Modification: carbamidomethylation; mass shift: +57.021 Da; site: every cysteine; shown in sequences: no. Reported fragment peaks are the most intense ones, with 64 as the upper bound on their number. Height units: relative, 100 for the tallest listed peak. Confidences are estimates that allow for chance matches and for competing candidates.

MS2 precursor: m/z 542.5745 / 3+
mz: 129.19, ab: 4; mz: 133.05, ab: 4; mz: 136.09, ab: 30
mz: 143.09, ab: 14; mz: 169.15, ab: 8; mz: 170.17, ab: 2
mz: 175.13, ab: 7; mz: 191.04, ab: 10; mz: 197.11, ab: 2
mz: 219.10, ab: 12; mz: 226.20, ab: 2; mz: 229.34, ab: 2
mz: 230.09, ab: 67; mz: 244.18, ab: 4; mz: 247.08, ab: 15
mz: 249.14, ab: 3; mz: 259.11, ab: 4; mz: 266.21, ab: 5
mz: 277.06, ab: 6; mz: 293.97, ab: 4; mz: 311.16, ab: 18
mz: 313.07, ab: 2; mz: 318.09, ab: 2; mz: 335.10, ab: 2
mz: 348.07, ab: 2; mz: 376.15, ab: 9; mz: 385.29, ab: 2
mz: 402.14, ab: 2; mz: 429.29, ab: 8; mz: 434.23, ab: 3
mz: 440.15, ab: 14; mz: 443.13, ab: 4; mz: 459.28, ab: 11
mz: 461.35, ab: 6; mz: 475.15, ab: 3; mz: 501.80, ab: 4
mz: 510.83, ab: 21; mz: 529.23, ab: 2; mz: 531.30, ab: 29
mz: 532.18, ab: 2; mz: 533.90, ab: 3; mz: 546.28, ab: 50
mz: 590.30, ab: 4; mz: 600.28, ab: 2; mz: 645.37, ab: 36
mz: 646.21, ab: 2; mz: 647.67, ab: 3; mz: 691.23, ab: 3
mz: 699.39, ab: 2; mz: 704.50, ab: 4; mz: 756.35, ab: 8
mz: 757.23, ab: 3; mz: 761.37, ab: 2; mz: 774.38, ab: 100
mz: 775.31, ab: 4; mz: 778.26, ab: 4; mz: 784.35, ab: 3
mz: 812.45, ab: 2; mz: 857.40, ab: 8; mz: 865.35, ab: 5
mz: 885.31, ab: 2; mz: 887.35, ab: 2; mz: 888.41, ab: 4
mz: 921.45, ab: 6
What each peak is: y1 +R = 175.13, y3 +VC = 434.23, y4 +P = 531.30, y4(2+) = 266.21, y5 +C = 691.23, y6 +S = 778.26, y7 +S = 865.35, y10(2+) +KGE = 590.30, y12(2+) +LD = 704.50, b2 +SM = 219.10, b7 = 761.37, b4-H2O = 429.29, b9-H2O(2+) = 459.28, a2 = 191.04, y4 isotope = 532.18
Peptide candidates: {"SMLDKGESSCPVCR": "strong, 90%"}
Elemental formula: C63H108N20O24S3 | Monoisotopic mass: 1624.7007 Da | Precursor mass error: +0.6 ppm | Intensity explained: 18% | Bond coverage: 8 of 13 | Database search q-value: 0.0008 | Precursor neutral mass: 1624.702 Da

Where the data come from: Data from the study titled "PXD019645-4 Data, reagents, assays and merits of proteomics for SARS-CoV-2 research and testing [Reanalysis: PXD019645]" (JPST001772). Enzyme used for proteolysis: trypsin. Acquired on Orbitrap Fusion Lumos. MS2 resolution: low (0.5 m/z tolerance).